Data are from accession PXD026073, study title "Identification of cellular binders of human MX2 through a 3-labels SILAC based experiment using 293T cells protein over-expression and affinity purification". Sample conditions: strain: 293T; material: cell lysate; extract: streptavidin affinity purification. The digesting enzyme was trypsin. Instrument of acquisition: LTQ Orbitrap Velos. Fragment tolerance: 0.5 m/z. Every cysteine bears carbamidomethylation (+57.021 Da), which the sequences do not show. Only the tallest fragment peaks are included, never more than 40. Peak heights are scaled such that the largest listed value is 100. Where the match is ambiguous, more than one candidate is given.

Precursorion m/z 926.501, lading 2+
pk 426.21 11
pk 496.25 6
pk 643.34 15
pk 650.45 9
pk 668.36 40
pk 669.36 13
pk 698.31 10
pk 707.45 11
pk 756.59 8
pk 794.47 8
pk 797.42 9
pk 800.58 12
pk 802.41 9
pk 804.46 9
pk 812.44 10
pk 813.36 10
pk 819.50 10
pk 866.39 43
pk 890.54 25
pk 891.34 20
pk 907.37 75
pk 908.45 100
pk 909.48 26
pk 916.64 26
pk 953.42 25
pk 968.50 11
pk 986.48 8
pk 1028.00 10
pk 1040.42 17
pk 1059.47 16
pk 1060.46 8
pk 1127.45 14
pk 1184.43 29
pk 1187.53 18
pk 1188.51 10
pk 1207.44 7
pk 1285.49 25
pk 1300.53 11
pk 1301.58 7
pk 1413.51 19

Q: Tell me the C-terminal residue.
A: It is arginine (R).

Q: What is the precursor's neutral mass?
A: Mass (neutral) 1850.987 Da, computed as (m/z − 1.00728) × 2.

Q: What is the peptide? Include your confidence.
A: LLLVQTGSSSPCLDLSR(+6.02)
Estimated confidence: 0.99
Not ruled out: none

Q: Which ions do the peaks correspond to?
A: y7 866.39 | b6 668.36 | y11 1184.43 | y8 953.42 | y12 1285.49 | y13 1413.51 | y9 1040.42 | y12^2+ 643.34 | y10 1127.45 | b6 isotope 669.36 | b7-18 or y13^2+ 707.45 | b10-18 968.50 | y13-18^2+ 698.31 | b8 812.44 | y15-18^2+ 804.46 | b6-18 650.45 | b8-18 794.47 | b10 986.48 | y4 496.25